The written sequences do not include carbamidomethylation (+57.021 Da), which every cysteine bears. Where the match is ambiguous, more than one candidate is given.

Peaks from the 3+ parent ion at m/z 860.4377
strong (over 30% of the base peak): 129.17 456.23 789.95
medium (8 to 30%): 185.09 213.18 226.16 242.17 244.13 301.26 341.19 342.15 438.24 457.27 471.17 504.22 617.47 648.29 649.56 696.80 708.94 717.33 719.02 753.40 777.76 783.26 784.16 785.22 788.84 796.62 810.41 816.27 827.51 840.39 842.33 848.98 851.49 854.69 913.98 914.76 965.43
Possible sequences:
1) VLKDPSLFSSLSASSTSSHGSSAAQK | 99%
Chemical formula: C109H179N31O41
Bond coverage: 11 of 25
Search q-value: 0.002
Neutral mass: 2578.291 Da
Termini: one end was not made by the enzyme
Residues the ladder does not order: P5-L7, S9-L11, S12-S14, S15-S18, G20-S21, S22-K26
Fragment assignments:
y5 504.22
y7 +GS 648.29
y8 +H 785.22
y15(2+) 696.80
y18(2+) +SSL 840.39
y19(2+) +F 913.98
y24(3+) 789.95
y25(3+) +L 827.51
b2 +VL 213.18
b3 +K 341.19
b4 +D 456.23
b14(2+) 717.33
y1-H2O 129.17
b4-H2O 438.24
a2 185.09
b7 or y16(2+) 753.40
b4 13C 457.27

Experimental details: Protein cleavage by trypsin. Tandem mass spectra were obtained by HCD. Fragment tolerance: 0.5 m/z.